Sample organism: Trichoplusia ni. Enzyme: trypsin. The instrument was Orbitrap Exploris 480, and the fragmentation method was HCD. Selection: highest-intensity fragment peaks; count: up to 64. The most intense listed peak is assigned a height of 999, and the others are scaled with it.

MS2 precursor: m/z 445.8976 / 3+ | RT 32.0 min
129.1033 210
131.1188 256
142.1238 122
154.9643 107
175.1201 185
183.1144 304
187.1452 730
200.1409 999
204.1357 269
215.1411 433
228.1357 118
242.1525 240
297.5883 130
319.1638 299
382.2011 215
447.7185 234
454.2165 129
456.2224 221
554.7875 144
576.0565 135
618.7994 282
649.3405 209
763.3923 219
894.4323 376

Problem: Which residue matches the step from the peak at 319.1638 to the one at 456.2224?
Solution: The residue mass of histidine (H) is 137.0589, which matches the gap of 137.0586.

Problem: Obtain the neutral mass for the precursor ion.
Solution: The m/z less the proton mass (1.00728), all multiplied by 3, is 1334.671 Da.

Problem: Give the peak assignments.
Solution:
y2 +GK	204.1357
y3 +N[+0.9840]	319.1638
y4 +H	456.2224
y7 +GHL	763.3923
y7^2	382.2011
y8 +M	894.4323
y8^2	447.7185
y10^2 +TL	554.7875
b2 +NI	228.1357
y1-H2O	129.1033
a2	200.1409
int IT-CO	187.1452
int IT	215.1411

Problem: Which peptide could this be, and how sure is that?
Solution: NITLMGHLHN[+0.9840]GK
How sure: 99%

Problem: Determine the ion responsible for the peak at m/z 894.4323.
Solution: m/z 894.4323 = y8; the last 8 residues (MGHLHNGK), charge 1+.

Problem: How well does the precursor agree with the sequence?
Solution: Referenced to the computed m/z of 445.8994, the error is -4.1 ppm.